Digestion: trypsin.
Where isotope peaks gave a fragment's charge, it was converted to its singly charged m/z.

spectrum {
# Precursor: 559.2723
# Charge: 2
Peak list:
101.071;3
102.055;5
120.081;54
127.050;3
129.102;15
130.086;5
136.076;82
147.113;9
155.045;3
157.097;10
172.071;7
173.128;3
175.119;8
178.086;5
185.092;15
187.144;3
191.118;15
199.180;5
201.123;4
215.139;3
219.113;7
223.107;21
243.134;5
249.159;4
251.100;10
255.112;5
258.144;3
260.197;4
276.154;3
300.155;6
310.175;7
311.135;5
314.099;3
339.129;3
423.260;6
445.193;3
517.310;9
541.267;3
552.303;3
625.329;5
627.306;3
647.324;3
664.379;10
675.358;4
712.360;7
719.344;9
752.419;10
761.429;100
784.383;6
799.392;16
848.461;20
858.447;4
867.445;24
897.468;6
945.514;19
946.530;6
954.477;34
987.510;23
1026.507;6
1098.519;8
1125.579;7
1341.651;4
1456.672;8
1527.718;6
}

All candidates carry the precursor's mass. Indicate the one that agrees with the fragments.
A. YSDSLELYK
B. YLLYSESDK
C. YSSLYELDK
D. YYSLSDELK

A; YSDSLELYK.

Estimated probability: 99%
Explained peaks:
- y(1), 147.113
- y(2), 310.175
- y(3), 423.260
- y(4), 552.303
- y(6), 752.419
- y(7), 867.445
- y(8), 954.477
- b(2), 251.100
- y(1)-H2O, 129.102
- y(1)-NH3, 130.086
- a(2), 223.107
- int(DSLE), 445.193
- E immonium, 102.055
- Y immonium, 136.076